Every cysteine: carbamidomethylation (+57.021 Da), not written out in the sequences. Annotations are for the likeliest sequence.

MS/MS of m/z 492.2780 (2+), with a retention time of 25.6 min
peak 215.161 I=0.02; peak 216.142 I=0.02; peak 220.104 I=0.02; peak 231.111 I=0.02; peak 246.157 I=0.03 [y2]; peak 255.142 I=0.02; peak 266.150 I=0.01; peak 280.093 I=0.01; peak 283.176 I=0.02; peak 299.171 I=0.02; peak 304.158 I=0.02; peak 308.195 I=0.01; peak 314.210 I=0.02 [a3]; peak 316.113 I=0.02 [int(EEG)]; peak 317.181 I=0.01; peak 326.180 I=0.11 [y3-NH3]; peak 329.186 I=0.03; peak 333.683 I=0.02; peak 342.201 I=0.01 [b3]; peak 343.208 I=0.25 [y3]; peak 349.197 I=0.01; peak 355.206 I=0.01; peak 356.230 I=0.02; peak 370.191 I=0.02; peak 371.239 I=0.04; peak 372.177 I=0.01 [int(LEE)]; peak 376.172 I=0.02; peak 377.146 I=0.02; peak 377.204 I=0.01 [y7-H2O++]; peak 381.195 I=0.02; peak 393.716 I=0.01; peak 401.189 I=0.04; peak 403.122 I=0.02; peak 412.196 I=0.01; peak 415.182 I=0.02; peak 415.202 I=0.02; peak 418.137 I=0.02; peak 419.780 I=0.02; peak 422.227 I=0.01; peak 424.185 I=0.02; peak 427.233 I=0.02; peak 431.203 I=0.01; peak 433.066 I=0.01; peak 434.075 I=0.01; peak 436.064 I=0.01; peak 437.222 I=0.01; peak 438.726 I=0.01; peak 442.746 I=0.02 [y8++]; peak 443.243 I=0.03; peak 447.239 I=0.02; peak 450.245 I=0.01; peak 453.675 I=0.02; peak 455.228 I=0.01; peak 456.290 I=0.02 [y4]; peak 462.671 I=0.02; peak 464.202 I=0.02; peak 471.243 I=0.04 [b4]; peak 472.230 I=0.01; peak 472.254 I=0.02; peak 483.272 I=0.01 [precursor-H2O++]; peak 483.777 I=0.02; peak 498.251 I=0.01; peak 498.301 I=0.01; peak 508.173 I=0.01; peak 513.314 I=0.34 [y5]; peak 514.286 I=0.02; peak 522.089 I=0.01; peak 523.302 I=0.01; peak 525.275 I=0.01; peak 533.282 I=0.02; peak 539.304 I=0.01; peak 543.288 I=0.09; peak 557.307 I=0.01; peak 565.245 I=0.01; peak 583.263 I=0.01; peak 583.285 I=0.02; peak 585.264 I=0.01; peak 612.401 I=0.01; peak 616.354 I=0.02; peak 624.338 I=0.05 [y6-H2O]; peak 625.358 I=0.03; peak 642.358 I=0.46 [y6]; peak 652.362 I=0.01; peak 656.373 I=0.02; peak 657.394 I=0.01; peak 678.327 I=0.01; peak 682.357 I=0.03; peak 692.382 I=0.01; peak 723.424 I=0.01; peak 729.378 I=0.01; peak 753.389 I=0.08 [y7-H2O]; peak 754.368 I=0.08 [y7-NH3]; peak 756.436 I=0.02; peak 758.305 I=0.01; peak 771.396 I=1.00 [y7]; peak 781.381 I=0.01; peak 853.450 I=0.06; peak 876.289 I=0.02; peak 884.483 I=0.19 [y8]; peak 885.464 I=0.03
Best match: VLEEGLPAR
Confidence in the match: high, 99%
Mods: none; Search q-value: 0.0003; Measured neutral mass: 982.541 Da

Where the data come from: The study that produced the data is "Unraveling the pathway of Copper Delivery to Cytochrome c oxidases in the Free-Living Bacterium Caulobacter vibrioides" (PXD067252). The sample was taken from Caulobacter vibrioides NA1000. Conditions of this sample: strain: NA1000; material: whole cells. The digest was prepared with trypsin. Source instrument: timsTOF Pro.